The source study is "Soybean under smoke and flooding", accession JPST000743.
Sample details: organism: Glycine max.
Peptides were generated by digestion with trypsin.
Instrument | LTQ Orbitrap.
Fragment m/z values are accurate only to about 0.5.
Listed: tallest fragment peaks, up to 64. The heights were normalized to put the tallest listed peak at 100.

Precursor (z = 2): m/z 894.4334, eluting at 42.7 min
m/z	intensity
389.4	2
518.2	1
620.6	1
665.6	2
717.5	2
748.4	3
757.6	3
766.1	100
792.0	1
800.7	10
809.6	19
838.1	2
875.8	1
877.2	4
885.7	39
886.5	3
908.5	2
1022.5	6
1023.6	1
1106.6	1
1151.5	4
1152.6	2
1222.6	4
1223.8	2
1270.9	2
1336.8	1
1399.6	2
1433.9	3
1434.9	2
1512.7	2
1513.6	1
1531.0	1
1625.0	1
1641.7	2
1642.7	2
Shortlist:
1. IGSPPNAENGWFEIEK, probability 99%
Formula: C81H118N20O26; Share of listed intensity explained: 89%; Bonds covered: 11 of 15; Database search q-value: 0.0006; Observed mass: 1786.852 Da; Order taken from the database: I1-G2, P5-N6, G10-W11, I14-E15
Fragment matches:
389.4	2	y3
518.2	1	y4
620.6	1	none
665.6	2	y5
717.5	2	y12++
748.4	3	b8-H2O
757.6	3	none
766.1	100	y13++
792.0	1	none
800.7	10	y14-H2O++
809.6	19	y14++
838.1	2	none
875.8	1	none
877.2	4	none
885.7	39	parent-H2O++
886.5	3	none
908.5	2	y7
1022.5	6	y8
1023.6	1	y8 isotope
1106.6	1	none
1151.5	4	y9
1152.6	2	y9 isotope
1222.6	4	y10
1223.8	2	y10 isotope
1270.9	2	none
1336.8	1	none
1399.6	2	b13
1433.9	3	y12
1434.9	2	y12 isotope
1512.7	2	none
1513.6	1	none
1531.0	1	none
1625.0	1	none
1641.7	2	b15
1642.7	2	b15 isotope